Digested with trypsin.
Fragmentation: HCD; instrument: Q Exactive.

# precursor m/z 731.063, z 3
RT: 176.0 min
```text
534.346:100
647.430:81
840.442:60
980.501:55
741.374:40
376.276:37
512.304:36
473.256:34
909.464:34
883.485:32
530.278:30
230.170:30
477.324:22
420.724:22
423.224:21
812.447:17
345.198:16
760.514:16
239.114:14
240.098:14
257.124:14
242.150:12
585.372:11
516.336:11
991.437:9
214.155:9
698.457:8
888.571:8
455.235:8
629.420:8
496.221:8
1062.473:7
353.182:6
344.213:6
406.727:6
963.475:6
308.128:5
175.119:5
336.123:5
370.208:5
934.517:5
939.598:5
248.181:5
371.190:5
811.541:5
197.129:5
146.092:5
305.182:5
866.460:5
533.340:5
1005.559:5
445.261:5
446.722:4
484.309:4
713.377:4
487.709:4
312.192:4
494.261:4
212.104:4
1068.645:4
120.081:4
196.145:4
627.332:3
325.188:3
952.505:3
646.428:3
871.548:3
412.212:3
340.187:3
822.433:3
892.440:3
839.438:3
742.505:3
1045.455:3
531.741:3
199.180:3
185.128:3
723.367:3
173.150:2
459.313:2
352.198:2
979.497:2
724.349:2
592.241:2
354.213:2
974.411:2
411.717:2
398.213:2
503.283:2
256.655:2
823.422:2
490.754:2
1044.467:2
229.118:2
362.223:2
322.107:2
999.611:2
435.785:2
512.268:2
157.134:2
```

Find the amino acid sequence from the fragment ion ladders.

The neutral mass calculated from the precursor m/z 731.063 and charge 3+ is 2190.167 Da.

y ions, from the C-terminus, starting at water plus a proton (19.018):
y1 376.276: +357.258 = K(+229.16)
y2 477.324: +101.048 = T
y3 534.346: +57.022 = G
y4 647.430: +113.084 = L/I
y5 760.514: +113.084 = L/I
y6 888.571: +128.057 = Q
Interval from the last y ion to the full peptide (MH+): 1302.60 = a gap of unknown composition

Reading from the N-terminal end, the b series starts at a proton (1.007):
b1 345.198: +344.191 = D with the terminal +229.16
b2 473.256: +128.058 = Q
b3 530.278: +57.022 = G
b4 627.332: +97.054 = P
b5 741.374: +114.042 = N
b6 840.442: +99.068 = V
b7 991.437: +150.995 = C(+47.98)
b8 1062.473: +71.036 = A

Joining the ladders at b 1062.473 and y 888.571: 241.14 = possibly L/I + Q (order not shown)

From these steps alone: [+229.1629]-DQGPNVC[+47.9847]A[241.14 Da]QLLGTK[+229.1629]. Each L may be isoleucine.

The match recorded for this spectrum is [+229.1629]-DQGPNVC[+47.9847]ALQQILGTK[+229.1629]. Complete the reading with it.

LQ weighs 241.143, for the gap of 241.14.
The peptide's calculated mass is 2190.172 Da.

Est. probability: 90%
Identified fragments: int AL-CO at 157.134; int AL at 185.128; int PN at 212.104; int LQ-CO at 214.155; cleaved tag at 230.170; int LQ at 242.150; int QQ at 257.124; int VC[+47.9847]A at 322.107; int C[+47.9847]AL at 336.123; b1 at 345.198; int LQQ at 370.208; y1 at 376.276; y6-H2O++ at 435.785; a2 at 445.261; y2-H2O at 459.313; b2 at 473.256; y2 at 477.324; b3-H2O at 512.268; y3-H2O at 516.336; b3 at 530.278; y3 at 534.346; b4 at 627.332; y4-H2O at 629.420; y4 at 647.430; a5 at 713.377; b5-H2O at 723.367; b5-NH3 at 724.349; b5 at 741.374; y5-H2O at 742.505; y5 at 760.514; a6 at 812.447; b6-H2O at 822.433; b6-NH3 at 823.422; b6 at 840.442; y6-NH3 at 871.548; y6 at 888.571; b7-NH3 at 974.411; b7 at 991.437; y7-NH3 at 999.611; b8-H2O at 1044.467; b8-NH3 at 1045.455; b8 at 1062.473